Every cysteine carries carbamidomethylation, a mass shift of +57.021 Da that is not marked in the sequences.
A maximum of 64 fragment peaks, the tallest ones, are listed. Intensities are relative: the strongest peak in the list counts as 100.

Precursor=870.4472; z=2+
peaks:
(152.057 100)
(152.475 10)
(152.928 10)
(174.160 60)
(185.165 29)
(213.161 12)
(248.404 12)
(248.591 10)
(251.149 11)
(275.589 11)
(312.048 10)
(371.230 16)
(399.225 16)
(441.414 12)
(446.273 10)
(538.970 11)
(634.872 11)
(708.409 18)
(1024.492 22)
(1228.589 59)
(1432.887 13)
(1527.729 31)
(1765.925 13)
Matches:
- IVGEIGFNYTEEQLK | 90%
Mass error: +1.2 ppm | Intensity explained: 37% | Cleavages seen: 4 of 14 | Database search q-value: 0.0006 | Organism: Caenorhabditis elegans
Labelled peaks: y8 = 1024.49, y10 = 1228.59, y13 = 1527.73, b2 = 213.16, b4 = 399.23, y3-NH3 = 371.23, a2 = 185.17

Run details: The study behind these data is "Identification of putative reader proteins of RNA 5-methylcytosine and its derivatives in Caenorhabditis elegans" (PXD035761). Derived from Caenorhabditis elegans. Experimental condition: material: whole worm lysate, RNA bait pulldown; time: gravid adult; medium: NGM plates with E. coli HB101. Proteins were digested with trypsin. Instrument: Q Exactive. Fragments with a clear isotope pattern were recalculated as singly charged ions.